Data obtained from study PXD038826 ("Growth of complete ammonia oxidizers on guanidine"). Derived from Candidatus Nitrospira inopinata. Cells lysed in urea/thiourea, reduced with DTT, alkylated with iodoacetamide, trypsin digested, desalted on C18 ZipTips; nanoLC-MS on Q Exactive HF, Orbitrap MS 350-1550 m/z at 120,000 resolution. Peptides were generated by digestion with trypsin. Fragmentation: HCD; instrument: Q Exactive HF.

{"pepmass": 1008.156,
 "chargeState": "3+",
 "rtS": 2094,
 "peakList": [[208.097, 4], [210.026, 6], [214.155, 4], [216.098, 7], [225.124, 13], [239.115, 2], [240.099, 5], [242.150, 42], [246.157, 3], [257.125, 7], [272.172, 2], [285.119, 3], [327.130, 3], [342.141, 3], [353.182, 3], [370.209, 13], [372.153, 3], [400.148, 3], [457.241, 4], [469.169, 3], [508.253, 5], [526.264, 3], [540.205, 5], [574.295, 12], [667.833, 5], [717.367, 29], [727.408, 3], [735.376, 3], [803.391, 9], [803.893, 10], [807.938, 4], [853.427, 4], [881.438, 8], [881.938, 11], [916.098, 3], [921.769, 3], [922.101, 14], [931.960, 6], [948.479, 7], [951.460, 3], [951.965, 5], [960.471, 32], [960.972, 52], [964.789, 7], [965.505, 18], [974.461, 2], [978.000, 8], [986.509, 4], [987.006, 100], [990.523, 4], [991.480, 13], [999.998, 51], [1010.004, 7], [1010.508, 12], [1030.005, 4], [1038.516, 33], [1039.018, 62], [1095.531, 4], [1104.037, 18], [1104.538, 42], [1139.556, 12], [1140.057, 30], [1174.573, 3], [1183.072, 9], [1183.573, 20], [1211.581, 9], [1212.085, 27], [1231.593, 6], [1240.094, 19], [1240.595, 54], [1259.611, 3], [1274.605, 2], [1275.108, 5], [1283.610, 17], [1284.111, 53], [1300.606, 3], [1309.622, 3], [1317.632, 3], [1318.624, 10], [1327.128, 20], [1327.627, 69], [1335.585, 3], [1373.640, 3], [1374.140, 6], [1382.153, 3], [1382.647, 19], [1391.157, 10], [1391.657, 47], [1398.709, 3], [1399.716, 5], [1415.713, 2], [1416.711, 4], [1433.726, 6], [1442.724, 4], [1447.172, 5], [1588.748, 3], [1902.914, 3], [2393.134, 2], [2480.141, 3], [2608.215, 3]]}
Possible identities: {"LQQSSGGSAMGVGTGVGDVSGNANRVQAFDR": "99%"}
PTMs: none; Chemical formula: C122H200N42O46S; Matched intensity: 51%; Source protein: Uncharacterized protein (NITINOP_2473, A0A0S4KTS7); Location: 26-56; Species: Candidatus Nitrospira; Neutral mass: 3021.446 Da
What each peak is: {"a2": 214.155, "int(GSA)": 216.098, "b2-NH3": 225.124, "b2": 242.150, "b3-NH3": 353.182, "b3": 370.209, "b4": 457.241, "y4": 508.253, "b5-H2O": 526.264, "y12++": 667.833, "y13++": 717.367, "y6": 735.376, "y15++": 803.391, "y15++ isotope": 803.893, "y17++": 881.438, "y17++ isotope": 881.938, "y18++": 931.960, "y19-H2O++": 951.460, "y19-NH3++": 951.965, "y19++": 960.471, "y19++ isotope": 960.972, "y20++": 1010.004, "y20++ isotope": 1010.508, "y21-NH3++": 1030.005, "y21++": 1038.516, "y21++ isotope": 1039.018, "y22-NH3++": 1095.531, "y22++": 1104.037, "y22++ isotope": 1104.538, "y23++": 1139.556, "y23++ isotope": 1140.057, "y24++": 1183.072, "y24++ isotope": 1183.573, "y25++": 1211.581, "y26++": 1240.094, "y27-H2O++": 1274.605, "y27-NH3++": 1275.108, "y27++": 1283.610, "b15-H2O": 1300.606, "y12-NH3": 1317.632, "y28++": 1327.128, "y29-H2O++": 1382.153, "y29-NH3++": 1382.647, "y29++": 1391.157, "y13-H2O": 1415.713, "y13-NH3": 1416.711, "y13": 1433.726, "y15-NH3": 1588.748, "y19-NH3": 1902.914}